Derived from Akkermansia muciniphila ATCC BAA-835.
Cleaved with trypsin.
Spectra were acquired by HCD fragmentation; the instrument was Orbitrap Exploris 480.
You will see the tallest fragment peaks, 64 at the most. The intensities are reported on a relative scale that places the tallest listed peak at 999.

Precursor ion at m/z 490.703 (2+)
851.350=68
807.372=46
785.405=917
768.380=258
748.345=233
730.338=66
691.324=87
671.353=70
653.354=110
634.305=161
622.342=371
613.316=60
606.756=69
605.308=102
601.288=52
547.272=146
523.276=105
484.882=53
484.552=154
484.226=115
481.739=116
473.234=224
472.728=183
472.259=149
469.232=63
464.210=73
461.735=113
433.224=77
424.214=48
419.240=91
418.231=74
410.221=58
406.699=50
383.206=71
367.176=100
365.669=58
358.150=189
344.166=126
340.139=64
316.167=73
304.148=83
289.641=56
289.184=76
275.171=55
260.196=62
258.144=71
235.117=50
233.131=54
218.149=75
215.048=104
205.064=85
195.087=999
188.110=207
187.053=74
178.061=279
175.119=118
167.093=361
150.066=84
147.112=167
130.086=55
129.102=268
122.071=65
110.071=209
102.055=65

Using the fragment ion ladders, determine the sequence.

The precursor is at m/z 490.703, its charge is 2+, and its neutral mass is 979.391 Da.

y ions read from the C-terminal end; the starting point is water plus a proton (19.018):
y1 147.112: +128.094 = K
y2 218.149: +71.037 = A
y3 289.184: +71.035 = A
y4 418.231: +129.047 = E
y5 547.272: +129.041 = E
y6 634.305: +87.033 = S
y7 691.324: +57.019 = G
y8 748.345: +57.021 = G
y9 851.350: +103.005 = C
Difference between MH+ and the last y ion: 129.05 = E

The match is the peptide ECGGSEEAAK. Its calculated mass is 979.392 Da.

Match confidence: high
Assigned peaks: [(129.10, "y1-H2O"), (748.35, "y8"), (147.11, "y1"), (634.31, "y6"), (547.27, "y5"), (215.05, "b2-H2O"), (691.32, "y7"), (205.06, "a2"), (289.18, "y3"), (218.15, "y2"), (418.23, "y4"), (851.35, "y9"), (730.34, "y8-H2O"), (102.06, "a1"), (365.67, "y8-H2O^2"), (130.09, "y1-NH3")]